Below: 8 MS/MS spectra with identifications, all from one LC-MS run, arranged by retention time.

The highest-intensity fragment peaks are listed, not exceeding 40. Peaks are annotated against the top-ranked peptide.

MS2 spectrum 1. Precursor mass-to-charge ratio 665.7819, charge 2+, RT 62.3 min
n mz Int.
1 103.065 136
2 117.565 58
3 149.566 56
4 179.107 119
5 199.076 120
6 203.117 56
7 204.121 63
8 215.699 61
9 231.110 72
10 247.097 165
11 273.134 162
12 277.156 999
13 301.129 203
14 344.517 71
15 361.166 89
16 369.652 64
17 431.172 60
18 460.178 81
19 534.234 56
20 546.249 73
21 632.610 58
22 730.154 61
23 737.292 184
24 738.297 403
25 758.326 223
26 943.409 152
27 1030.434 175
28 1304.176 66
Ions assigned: y4 at 546.249, y6 at 758.326, y8 at 943.409, y9 at 1030.434, b2 at 301.129, a2 at 273.134
Proposed sequence: NWSGQPDNPC[Carbamidomethyl]R
Est. probability: 0.90
Bonds covered: 4 of 10; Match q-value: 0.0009; Order not shown by the fragments: N1-W2, G4-Q5, P6-D7, N8-R11

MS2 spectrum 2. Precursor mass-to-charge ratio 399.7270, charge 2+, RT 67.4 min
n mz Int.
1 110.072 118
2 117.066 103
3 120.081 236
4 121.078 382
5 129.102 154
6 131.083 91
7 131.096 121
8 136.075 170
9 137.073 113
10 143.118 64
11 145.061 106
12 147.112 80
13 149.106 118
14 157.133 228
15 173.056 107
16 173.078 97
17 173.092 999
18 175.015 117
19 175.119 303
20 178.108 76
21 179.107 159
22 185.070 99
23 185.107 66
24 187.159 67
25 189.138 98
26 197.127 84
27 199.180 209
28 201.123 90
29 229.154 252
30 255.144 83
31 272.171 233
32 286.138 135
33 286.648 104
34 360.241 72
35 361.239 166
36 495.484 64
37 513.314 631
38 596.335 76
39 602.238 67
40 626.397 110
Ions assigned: y1 at 175.119, y2 at 272.171, y4 at 513.314, y5 at 626.397, b2 at 173.056, b3 at 286.138, y2-NH3 at 255.144, a2 at 145.061
Proposed sequence: DGLIQPR
Est. probability: 0.90
Bonds covered: 4 of 6; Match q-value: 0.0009; Order not shown by the fragments: D1-G2, I4-Q5

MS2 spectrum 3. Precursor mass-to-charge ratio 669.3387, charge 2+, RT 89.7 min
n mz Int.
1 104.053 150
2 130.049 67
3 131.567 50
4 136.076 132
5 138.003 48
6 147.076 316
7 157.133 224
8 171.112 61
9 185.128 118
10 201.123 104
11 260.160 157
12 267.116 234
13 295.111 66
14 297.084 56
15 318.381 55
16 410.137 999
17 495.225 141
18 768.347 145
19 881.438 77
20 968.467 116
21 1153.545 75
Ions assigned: y7 at 768.347, y8 at 881.438, y9 at 968.467, y11 at 1153.545, b2 at 185.128, a2 at 157.133, Y immonium at 136.076
Proposed sequence: ALGQSLYDANTGK
Est. probability: 0.90
Bonds covered: 4 of 12; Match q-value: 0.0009; Order not shown by the fragments: A1-L2, G3-Q4, Y7-K13

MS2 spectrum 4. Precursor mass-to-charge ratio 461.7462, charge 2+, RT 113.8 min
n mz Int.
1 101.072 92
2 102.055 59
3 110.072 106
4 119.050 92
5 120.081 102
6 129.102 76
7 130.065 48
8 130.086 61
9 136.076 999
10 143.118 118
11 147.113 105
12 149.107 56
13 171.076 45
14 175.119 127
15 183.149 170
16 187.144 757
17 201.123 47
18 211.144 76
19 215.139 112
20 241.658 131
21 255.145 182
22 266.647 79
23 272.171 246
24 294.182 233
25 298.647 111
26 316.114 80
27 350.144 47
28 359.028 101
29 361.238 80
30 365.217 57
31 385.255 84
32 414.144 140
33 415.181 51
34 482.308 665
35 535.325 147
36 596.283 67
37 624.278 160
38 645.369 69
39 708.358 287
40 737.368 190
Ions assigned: y1 at 147.113, y2 at 294.182, y6 at 708.358, b2 at 215.139, y1-H2O at 129.102, y1-NH3 at 130.086, a2 at 187.144, internal ADE at 316.114, internal ADEV at 415.181, E immonium at 102.055, F immonium at 120.081
Proposed sequence: TLADEVFK
Est. probability: 0.90
Bonds covered: 3 of 7; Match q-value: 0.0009; Order not shown by the fragments: T1-L2, A3-V6

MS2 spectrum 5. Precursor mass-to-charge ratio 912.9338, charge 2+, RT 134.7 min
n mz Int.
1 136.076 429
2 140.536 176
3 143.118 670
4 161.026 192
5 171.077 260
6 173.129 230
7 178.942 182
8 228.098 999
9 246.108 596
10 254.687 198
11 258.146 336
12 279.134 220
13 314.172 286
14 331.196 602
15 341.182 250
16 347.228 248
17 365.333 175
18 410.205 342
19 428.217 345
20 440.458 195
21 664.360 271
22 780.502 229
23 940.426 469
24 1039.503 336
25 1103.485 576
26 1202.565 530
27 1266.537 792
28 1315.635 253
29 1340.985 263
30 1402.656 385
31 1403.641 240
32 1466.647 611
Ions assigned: y3 at 347.228, y6 at 664.360, y8 at 940.426, y9 at 1103.485, y10 at 1266.537, y12 at 1466.647, b3 at 246.108, y11-CH4SO at 1315.635, b2-H2O at 171.077, b3-H2O at 228.098, b4-H2O at 341.182, b5-H2O at 428.217, internal GIS at 258.146, Y immonium at 136.076
Proposed sequence: STGISLYYEM[Oxidation]TSESLK
Est. probability: 0.90
Bonds covered: 7 of 15; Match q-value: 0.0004; Order not shown by the fragments: S1-G3, S5-L6, E9-M10, T11-E13, S14-K16

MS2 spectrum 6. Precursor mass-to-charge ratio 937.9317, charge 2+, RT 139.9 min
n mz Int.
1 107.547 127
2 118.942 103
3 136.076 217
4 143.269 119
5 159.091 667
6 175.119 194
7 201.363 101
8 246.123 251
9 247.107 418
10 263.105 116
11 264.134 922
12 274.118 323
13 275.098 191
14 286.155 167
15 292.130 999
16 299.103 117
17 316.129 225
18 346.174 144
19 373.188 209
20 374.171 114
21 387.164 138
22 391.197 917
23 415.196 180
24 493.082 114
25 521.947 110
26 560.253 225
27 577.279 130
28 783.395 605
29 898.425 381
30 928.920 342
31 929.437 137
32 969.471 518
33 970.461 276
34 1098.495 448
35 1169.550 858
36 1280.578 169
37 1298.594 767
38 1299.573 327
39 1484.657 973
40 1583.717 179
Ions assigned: y1 at 175.119, y7 at 783.395, y8 at 898.425, y9 at 969.471, y10 at 1098.495, y11 at 1169.550, y12 at 1298.594, y13 at 1484.657, y14 at 1583.717, b2 at 292.130, b3 at 391.197, b4 at 577.279, y12-H2O at 1280.578, b2-H2O at 274.118, b2-NH3 at 275.098, b3-H2O at 373.188, b3-NH3 at 374.171, b4-NH3 at 560.253, a2 at 264.134, precursor-H2O^2 at 928.920, precursor-NH3^2 at 929.437, internal VW at 286.155, internal WE at 316.129, internal WEA at 387.164, internal VWE at 415.196, Y immonium at 136.076, W immonium at 159.091
Proposed sequence: QYVWEAEADSGSYTIR
Est. probability: 0.99
Bonds covered: 9 of 15; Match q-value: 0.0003; Order not shown by the fragments: Q1-Y2, S10-I15

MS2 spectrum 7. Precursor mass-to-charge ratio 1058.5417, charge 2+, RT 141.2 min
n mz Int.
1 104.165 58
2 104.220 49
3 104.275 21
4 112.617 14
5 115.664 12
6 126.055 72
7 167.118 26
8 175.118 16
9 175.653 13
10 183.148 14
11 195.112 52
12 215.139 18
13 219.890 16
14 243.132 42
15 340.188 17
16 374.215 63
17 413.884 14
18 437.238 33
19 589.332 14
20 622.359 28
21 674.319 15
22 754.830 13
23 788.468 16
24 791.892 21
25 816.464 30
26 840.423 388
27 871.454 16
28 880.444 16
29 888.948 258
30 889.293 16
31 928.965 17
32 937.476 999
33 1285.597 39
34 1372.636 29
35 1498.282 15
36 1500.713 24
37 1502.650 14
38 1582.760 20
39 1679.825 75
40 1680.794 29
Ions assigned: y1 at 175.118, y3 at 374.215, y6 at 674.319, y13 at 1285.597, y14 at 1372.636, y16 at 1582.760, y16^2 at 791.892, y17 at 1679.825, y17^2 at 840.423, y18^2 at 888.948, y19^2 at 937.476, b2 at 243.132, b3 at 340.188, b4 at 437.238, y18-NH3^2 at 880.444, y19-NH3^2 at 928.965, a2 at 215.139, internal PP-CO at 167.118, internal PP at 195.112, internal PPPPLS at 589.332
Proposed sequence: LEPPPPLSGGLPGTENADQAR
Est. probability: 0.90
Bonds covered: 9 of 20; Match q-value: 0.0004; Order not shown by the fragments: L1-E2, P6-L7, G9-E15, N16-D18, Q19-A20

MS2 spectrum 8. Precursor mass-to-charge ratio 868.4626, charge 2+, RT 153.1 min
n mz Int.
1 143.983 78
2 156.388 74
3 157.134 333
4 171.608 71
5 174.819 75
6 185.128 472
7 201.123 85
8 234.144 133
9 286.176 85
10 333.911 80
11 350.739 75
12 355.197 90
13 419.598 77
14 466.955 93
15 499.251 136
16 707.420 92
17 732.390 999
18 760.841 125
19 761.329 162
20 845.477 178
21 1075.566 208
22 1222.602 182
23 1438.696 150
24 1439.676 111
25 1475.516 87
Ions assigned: y2 at 234.144, y7 at 732.390, y8 at 845.477, y10 at 1075.566, y13 at 1438.696, b2 at 185.128, a2 at 157.134, internal LS at 201.123, internal PSSNL at 499.251
Proposed sequence: AILSEFTEIPSSNLSK
Est. probability: 0.90
Bonds covered: 6 of 15; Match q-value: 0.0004; Order not shown by the fragments: A1-I2, S4-F6, T7-E8, P10-L14, S15-K16

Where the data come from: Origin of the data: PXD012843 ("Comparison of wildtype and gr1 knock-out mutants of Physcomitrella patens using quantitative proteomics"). Biological source: Physcomitrium patens. The digest was prepared with trypsin. Acquisition: HCD on Q Exactive.